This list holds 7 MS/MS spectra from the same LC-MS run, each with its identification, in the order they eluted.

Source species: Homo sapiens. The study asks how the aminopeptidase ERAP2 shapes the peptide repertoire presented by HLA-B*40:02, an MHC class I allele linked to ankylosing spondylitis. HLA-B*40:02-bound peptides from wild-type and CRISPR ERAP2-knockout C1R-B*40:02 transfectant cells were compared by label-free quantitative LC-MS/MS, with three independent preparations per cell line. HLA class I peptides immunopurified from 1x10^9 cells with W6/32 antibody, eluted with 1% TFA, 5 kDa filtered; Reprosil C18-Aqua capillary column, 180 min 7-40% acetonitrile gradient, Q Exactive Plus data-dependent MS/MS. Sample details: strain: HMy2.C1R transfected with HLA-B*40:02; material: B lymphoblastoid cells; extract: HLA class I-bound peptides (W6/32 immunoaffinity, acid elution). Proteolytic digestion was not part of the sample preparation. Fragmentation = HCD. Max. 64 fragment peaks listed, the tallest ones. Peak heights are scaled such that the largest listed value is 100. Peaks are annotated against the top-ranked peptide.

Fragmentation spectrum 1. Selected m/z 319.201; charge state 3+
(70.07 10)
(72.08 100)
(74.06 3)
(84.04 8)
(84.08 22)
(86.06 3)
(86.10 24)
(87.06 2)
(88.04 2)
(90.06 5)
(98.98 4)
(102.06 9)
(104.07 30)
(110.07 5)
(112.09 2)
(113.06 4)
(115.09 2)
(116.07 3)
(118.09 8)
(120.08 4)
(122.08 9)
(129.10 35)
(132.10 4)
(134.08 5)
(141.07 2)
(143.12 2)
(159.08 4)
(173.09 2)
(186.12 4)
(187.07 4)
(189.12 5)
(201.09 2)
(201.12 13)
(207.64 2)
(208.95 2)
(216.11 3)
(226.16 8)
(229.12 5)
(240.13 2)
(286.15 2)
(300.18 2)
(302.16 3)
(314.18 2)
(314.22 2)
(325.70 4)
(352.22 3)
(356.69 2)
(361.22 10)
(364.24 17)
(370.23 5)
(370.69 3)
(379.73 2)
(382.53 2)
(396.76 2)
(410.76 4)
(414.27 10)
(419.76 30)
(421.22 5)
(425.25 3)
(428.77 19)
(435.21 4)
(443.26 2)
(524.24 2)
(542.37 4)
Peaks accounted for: 118.09: y1 +V, 189.12: y2 +A, 414.27: y4 +PK, 207.64: y4(2+), 542.37: y5 +K, 364.24: y7(2+) +GK, 428.77: y8(2+) +E, 229.12: b2 +VE, 419.76: b8(2+), 410.76: b8-H2O(2+), 201.12: a2, 159.08: internal EG-CO, 186.12: internal GK, 187.07: internal EG, 226.16: internal KP, 314.22: internal GKK, 443.26: internal EGKK, 70.07: immonium P, 72.08: immonium V, 84.04: immonium E-H2O, 84.08: immonium K-NH3, 102.06: immonium E
Matches:
1. VEGKKPKAV, probability 0.90
Mods: none | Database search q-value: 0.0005

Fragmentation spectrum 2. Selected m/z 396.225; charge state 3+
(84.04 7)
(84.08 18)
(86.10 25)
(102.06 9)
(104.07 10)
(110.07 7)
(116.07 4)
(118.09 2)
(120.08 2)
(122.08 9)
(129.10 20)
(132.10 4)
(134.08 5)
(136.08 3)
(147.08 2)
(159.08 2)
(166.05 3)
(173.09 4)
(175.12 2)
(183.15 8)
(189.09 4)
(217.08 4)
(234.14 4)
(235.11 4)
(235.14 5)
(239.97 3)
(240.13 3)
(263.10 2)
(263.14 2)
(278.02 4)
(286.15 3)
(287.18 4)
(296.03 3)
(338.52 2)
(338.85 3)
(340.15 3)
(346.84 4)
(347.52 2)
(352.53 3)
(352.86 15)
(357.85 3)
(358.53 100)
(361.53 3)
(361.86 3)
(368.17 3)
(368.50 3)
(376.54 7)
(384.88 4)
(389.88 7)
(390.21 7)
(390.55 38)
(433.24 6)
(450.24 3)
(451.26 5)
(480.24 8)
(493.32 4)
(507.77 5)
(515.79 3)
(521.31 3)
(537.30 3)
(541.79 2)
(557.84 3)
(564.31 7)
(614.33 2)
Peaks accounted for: 132.10: y1 +L, 287.18: y4(2+) +RER, 451.26: y7(2+) +KAE, 515.79: y8(2+) +E, 286.15: b2 +RE, 614.33: b5 +KAE, 450.24: b7(2+) +RE, 390.55: p-NH3(3+), 84.04: immonium E-H2O, 84.08: immonium K-NH3, 86.10: immonium L/I, 102.06: immonium E
Matches:
1. REKAERERL, probability 0.90
Mods: none | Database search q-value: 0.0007

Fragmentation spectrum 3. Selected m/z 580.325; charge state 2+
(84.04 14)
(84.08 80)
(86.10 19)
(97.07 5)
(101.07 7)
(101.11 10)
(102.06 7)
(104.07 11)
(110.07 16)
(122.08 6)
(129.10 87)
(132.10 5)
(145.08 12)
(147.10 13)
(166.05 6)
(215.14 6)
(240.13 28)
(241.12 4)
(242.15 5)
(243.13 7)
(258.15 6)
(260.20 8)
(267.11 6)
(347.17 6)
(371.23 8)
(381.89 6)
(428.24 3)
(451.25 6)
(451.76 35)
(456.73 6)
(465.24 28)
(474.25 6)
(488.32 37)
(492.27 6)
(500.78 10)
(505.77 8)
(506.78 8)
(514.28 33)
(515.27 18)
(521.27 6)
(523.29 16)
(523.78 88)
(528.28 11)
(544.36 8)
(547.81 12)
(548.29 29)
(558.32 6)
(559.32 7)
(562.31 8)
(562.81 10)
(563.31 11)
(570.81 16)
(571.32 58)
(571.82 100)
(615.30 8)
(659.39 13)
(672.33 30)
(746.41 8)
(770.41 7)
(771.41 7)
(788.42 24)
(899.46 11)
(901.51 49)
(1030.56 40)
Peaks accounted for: 132.10: y1 +L, 488.32: y4 +TRV, 746.41: y6 +EE, 451.76: y7(2+) +R, 258.15: b2 +KE, 672.33: b5 +REE, 465.24: b7(2+) +TR, 240.13: b2-H2O, 241.12: b2-NH3, 456.73: b7-NH3(2+), 505.77: b8-H2O(2+), 101.11: a1, 571.32: p-H2O(2+), 571.82: p-NH3(2+), 84.04: immonium E-H2O, 84.08: immonium K-NH3, 86.10: immonium L/I, 102.06: immonium E
Matches:
1. KEREETRVL, probability 0.99
Mods: none | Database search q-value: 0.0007

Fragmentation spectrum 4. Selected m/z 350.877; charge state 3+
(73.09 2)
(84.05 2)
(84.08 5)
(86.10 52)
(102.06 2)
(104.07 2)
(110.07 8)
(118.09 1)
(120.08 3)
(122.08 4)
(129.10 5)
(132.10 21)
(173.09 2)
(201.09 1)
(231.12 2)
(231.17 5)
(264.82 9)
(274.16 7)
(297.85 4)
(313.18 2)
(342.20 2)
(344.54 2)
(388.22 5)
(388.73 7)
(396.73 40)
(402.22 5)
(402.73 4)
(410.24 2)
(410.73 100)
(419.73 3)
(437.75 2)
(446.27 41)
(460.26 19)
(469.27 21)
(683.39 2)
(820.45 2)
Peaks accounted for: 132.10: y1 +L, 231.17: y2 +V, 201.09: b2 +AE, 683.39: b6, 342.20: b6(2+), 820.45: b7 +H, 410.73: b7(2+), 460.26: b8(2+) +V, 402.22: b7-NH3(2+), 173.09: a2, 84.05: immonium E-H2O, 86.10: immonium L/I, 102.06: immonium E, 110.07: immonium H
Matches:
1. AERIRGHVL, probability 0.99
Mods: none | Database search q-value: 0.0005

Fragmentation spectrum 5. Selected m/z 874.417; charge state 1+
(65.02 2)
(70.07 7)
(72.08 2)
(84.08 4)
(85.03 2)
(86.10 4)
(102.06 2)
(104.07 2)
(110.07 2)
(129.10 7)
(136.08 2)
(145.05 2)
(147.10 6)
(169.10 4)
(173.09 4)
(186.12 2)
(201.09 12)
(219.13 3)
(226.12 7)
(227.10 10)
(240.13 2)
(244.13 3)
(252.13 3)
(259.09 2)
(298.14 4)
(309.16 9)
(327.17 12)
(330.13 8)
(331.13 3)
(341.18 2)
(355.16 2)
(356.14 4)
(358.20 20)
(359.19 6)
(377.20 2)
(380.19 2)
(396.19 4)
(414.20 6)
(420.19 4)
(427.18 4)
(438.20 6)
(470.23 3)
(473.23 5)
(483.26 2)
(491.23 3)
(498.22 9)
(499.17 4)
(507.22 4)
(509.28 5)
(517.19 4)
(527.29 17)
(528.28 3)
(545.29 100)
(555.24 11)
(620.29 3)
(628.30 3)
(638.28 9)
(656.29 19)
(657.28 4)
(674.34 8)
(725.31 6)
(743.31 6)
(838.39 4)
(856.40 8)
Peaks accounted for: 219.13: y2 +SL, 377.20: y4 +GT, 545.29: y6 +PA, 674.34: y7 +E, 201.09: b2 +AE, 330.13: b3 +E, 427.18: b4 +P, 498.22: b5 +A, 555.24: b6 +G, 656.29: b7 +T, 359.19: y4-H2O, 527.29: y6-H2O, 638.28: b7-H2O, 725.31: b8-H2O, 173.09: a2, 470.23: a5, 628.30: a7, 856.40: p-H2O, 169.10: internal PA, 226.12: internal PAG, 227.10: internal EP, 259.09: internal EE, 298.14: internal EPA, 327.17: internal PAGT, 355.16: internal EPAG, 356.14: internal EEP, 414.20: internal PAGTS, 70.07: immonium P, 86.10: immonium L/I, 102.06: immonium E
Matches:
1. AEEPAGTSL, probability 0.99
Mods: none | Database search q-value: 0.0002

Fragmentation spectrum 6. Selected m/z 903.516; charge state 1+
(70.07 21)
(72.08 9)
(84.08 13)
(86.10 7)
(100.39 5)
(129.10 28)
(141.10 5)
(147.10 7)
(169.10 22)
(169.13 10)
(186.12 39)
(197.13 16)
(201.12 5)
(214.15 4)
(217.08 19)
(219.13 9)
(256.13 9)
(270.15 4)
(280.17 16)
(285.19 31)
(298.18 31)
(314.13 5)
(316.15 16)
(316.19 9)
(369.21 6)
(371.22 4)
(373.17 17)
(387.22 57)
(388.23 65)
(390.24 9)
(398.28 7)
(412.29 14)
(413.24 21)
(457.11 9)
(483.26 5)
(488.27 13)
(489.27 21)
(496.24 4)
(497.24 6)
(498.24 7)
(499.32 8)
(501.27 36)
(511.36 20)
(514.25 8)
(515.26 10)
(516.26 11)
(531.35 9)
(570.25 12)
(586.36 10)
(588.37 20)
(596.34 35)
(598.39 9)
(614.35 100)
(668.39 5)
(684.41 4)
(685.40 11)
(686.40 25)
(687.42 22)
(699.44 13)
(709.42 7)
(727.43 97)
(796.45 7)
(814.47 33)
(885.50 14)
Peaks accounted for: 531.35: y5, 588.37: y6 +G, 217.08: b2 +SE, 316.15: b3 +V, 373.17: b4 +G, 501.27: b5 +K, 614.35: b6 +L, 727.43: b7 +L, 814.47: b8 +S, 483.26: b5-H2O, 596.34: b6-H2O, 709.42: b7-H2O, 796.45: b8-H2O, 586.36: a6, 699.44: a7, 885.50: p-H2O, 285.19: internal VGK, 398.28: internal VGKL, 412.29: internal GKLL, 72.08: immonium V, 84.08: immonium K-NH3, 86.10: immonium L/I
Matches:
1. SEVGKLLSA, probability 0.99
Mods: none | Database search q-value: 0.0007

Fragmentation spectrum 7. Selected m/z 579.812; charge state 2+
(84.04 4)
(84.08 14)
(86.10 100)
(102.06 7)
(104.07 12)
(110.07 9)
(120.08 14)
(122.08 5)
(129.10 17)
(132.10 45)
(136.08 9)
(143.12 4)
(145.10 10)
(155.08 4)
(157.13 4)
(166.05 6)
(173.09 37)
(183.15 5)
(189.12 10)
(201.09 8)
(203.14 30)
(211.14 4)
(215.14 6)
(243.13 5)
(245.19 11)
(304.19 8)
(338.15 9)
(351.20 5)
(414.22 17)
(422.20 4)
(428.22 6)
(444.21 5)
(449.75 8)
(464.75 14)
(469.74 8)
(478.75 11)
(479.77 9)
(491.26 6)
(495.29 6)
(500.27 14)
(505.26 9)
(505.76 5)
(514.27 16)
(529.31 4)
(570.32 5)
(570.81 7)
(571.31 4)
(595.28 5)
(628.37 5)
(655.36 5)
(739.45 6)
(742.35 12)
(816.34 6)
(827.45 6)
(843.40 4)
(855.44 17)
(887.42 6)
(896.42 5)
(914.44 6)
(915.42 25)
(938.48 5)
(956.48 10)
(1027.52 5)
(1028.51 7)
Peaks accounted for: 132.10: y1 +L, 203.14: y2 +A, 304.19: y3 +T, 479.77: y8(2+), 201.09: b2 +AE, 338.15: b3 +H, 595.28: b5 +KE, 742.35: b6 +F, 855.44: b7 +I, 428.22: b7(2+), 956.48: b8 +T, 478.75: b8(2+), 1027.52: b9 +A, 514.27: b9(2+), 938.48: b8-H2O, 469.74: b8-H2O(2+), 505.26: b9-H2O(2+), 505.76: b9-NH3(2+), 173.09: a2, 827.45: a7, 570.81: p-H2O(2+), 215.14: internal IT, 84.04: immonium E-H2O, 84.08: immonium K-NH3, 86.10: immonium L/I, 102.06: immonium E, 110.07: immonium H, 120.08: immonium F
Matches:
1. AEHKEFITAL, probability 0.99
Mods: none | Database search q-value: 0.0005